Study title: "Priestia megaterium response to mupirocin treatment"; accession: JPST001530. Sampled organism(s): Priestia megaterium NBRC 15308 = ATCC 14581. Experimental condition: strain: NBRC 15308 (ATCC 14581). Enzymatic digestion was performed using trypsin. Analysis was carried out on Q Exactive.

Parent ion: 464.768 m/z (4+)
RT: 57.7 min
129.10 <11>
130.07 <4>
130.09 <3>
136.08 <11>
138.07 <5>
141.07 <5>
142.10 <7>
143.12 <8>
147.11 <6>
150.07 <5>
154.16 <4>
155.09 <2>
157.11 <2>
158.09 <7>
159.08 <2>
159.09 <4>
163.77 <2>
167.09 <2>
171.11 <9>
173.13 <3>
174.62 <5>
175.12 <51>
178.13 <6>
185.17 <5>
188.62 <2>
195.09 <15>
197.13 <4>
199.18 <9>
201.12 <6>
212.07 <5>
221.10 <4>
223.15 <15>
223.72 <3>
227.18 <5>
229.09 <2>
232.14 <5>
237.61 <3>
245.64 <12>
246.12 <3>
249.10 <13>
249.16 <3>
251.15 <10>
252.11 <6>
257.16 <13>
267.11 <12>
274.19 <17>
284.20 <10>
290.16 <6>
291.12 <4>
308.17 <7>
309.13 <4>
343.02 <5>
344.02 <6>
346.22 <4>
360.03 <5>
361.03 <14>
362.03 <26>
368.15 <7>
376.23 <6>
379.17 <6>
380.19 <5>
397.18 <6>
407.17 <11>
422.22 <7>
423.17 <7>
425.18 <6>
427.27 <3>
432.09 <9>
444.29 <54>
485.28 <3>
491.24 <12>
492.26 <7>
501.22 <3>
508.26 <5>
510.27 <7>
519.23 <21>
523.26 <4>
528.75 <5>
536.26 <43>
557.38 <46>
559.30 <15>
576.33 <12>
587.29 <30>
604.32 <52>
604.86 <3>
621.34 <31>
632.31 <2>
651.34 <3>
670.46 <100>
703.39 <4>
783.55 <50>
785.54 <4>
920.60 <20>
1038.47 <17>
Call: LGHNNIGTEHILLGIVR, probability 99%
Modified residues: none
Cleavages seen: 11 of 16
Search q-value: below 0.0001
Taxon: Priestia megaterium
Precursor neutral mass: 1855.043 Da
Order not shown by the fragments: L1-G2, I6-E9, G14-I15
Peak identities: 141.07 int. GT-H2O, 143.12 a2, 157.11 y1-H2O, 158.09 y1-NH3, 159.08 int. GT, 167.09 int. GH-CO, 171.11 b2, 175.12 y1, 195.09 int. GH, 199.18 int. IL-CO, 223.15 int. HI-CO, 227.18 int. IL, 229.09 int. NN, 249.10 int. EH-H2O, 251.15 int. HI, 252.11 int. HN, 257.16 y2-NH3, 267.11 int. EH, 274.19 y2, 284.20 int. LLG, 290.16 b3-H2O, 308.17 b3, 309.13 int. GHN, 368.15 int. TEH, 380.19 int. EHI, 422.22 b4, 423.17 int. GHNN, 425.18 int. GTEH, 427.27 y4-NH3, 444.29 y4, 508.26 a5, 519.23 b5-NH3, 528.75 b10-NH3^2+, 536.26 b5, 557.38 y5, 632.31 b6-NH3, 670.46 y6, 783.55 y7, 920.60 y8